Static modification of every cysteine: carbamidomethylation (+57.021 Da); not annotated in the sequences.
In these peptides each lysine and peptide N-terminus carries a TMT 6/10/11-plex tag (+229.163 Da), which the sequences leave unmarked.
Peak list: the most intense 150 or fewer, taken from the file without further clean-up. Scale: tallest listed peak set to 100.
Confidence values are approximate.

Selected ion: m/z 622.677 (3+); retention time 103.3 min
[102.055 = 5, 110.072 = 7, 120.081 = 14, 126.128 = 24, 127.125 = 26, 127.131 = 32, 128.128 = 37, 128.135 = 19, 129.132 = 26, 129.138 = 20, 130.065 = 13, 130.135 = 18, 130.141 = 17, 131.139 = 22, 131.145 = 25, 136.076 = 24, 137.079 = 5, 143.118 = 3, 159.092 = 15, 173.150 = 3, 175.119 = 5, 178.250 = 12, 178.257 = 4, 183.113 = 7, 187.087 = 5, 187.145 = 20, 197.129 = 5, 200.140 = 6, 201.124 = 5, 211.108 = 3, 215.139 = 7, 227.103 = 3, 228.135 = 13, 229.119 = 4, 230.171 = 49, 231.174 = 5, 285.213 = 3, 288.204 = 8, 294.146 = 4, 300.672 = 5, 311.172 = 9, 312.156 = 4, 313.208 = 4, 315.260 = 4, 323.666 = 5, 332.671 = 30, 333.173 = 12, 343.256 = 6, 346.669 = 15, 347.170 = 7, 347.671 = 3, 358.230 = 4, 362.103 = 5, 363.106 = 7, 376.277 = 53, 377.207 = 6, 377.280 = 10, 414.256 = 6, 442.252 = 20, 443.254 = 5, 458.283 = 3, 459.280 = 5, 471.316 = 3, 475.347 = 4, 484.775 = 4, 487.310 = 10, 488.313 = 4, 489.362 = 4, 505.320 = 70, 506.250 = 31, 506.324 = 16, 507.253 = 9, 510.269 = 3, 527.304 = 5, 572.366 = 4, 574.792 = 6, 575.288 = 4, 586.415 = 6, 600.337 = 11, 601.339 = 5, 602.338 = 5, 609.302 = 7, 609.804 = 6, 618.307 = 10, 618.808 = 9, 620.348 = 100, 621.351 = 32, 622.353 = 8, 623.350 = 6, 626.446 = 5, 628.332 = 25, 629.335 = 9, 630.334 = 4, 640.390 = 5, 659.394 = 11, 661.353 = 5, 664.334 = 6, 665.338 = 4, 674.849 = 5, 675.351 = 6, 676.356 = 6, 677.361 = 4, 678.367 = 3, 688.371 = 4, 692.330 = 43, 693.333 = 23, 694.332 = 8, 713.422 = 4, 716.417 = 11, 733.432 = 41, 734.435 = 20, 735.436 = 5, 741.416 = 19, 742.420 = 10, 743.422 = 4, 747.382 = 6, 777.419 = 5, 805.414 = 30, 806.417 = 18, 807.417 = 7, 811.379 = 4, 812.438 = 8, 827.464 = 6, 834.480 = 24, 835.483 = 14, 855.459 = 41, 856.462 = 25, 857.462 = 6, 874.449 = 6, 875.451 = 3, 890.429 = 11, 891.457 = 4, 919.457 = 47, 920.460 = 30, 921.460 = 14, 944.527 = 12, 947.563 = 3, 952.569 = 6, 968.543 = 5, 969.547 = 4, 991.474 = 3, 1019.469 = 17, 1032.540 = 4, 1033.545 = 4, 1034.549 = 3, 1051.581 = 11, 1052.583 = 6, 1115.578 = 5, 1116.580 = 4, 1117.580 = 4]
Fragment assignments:
- 376.277: y1 +K
- 505.320: y2 +E
- 620.348: y3 +D
- 733.432: y4 +I
- 834.480: y5 +T
- 947.563: y6 +L
- 377.207: b1 +M(ox)
- 506.250: b2 +E
- 692.330: b3 +W
- 805.414: b4 +L
- 919.457: b5 +N
- 1032.540: b6 +L
- 487.310: y2-H2O
- 602.338: y3-H2O
- 442.252: b2-CH4SO
- 628.332: b3-CH4SO
- 741.416: b4-CH4SO
- 855.459: b5-CH4SO
- 968.543: b6-CH4SO
- 1115.578: b7-H2O
- 664.334: a3
- 777.419: a4
- 891.457: a5
- 601.339: prec-CH4SO+++
- 187.145: LT-CO internal
- 197.129: LT-H2O internal
- 200.140: LN-CO internal
- 201.124: ID-CO internal
- 215.139: LT internal
- 228.135: LN internal
- 229.119: ID internal
- 443.254: LTID internal
- 102.055: E immonium
- 159.092: W immonium
- 230.171: cleaved tag
- 126.128: reporter ion
- 127.125: reporter ion
- 127.131: reporter ion
- 128.128: reporter ion
- 128.135: reporter ion
- 129.132: reporter ion
- 129.138: reporter ion
- 130.135: reporter ion
- 130.141: reporter ion
- 131.139: reporter ion
- 131.145: reporter ion
- 231.174: cleaved tag M+1
- 377.280: y1 M+1
- 488.313: y2-H2O M+1
- 506.324: y2 M+1
- 507.253: b2 M+1
- 621.351: y3 M+1
- 622.353: y3 M+2
- 629.335: b3-CH4SO M+1
- 630.334: b3-CH4SO M+2
- 665.338: a3 M+1
- 693.333: b3 M+1
- 694.332: b3 M+2
- 734.435: y4 M+1
- 735.436: y4 M+2
- 742.420: b4-CH4SO M+1
- 743.422: b4-CH4SO M+2
- 806.417: b4 M+1
- 807.417: b4 M+2
- 835.483: y5 M+1
- 856.462: b5-CH4SO M+1
- 857.462: b5-CH4SO M+2
- 920.460: b5 M+1
- 921.460: b5 M+2
- 969.547: b6-CH4SO M+1
- 1033.545: b6 M+1
- 1034.549: b6 M+2
- 1116.580: b7-H2O M+1
- 1117.580: b7-H2O M+2
Top hit: M(ox)EWLNLTIDEK [high, 99%]
Modified residues: oxidation on M1 | Formula: C78[13C]8H138N16[15N]2O25S | Share of listed intensity explained: 72% | Source protein: Formate dehydrogenase, alpha subunit (Dhaf_1398, B8FNS9) | Residues: 1-11 | Order not fixed by the main ion series: none

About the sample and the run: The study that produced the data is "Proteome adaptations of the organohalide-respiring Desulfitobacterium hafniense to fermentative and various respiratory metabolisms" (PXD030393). The sample was sourced from Desulfitobacterium hafniense DCB-2. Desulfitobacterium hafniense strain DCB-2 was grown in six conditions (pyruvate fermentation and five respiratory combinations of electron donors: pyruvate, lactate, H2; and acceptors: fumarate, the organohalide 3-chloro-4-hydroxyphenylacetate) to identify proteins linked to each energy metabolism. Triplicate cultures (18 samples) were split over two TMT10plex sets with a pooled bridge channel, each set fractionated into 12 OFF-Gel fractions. Experimental condition: strain: DCB-2; material: cells; extract: OFF-Gel peptide fraction; fraction: 01. The peptides come from proteins digested with trypsin. Fragmentation was carried out by HCD, with Orbitrap Fusion Lumos as the instrument.